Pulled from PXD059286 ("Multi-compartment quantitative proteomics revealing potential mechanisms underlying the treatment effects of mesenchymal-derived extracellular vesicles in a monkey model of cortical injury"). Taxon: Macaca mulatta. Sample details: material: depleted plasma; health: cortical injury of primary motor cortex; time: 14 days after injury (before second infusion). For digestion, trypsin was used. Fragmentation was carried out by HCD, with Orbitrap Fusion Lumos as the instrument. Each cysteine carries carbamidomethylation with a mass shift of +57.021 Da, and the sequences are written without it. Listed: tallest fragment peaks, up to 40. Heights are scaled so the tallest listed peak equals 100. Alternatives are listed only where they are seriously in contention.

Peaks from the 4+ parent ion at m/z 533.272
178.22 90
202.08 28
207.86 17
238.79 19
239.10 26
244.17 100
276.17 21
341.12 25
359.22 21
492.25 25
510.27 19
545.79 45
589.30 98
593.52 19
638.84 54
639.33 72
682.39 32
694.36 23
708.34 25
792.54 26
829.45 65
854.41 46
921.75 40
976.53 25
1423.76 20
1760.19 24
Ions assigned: 244.17: y2 | 589.30: y10 2+ | 829.45: y7 | 638.84: y11 2+ | 854.41: b7 | 545.79: y9 2+ | 682.39: y6 | 202.08: SN internal | 492.25: b4 | 708.34: b6-H2O | 976.53: y8 | 694.36: y12-NH3 2+ | 276.17: b2
Ranking:
#1 FKSEFSQVSNFFTHSLPK - 0.99
Mods: none
Formula: C100H144N24O28
Monoisotopic mass: 2129.0582 Da
Share of listed intensity explained: 58%
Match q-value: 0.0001
Species: Macaca mulatta
Residues whose order the peaks leave open: F1-K2, S3-E4, F5-Q7, T13-L16, P17-K18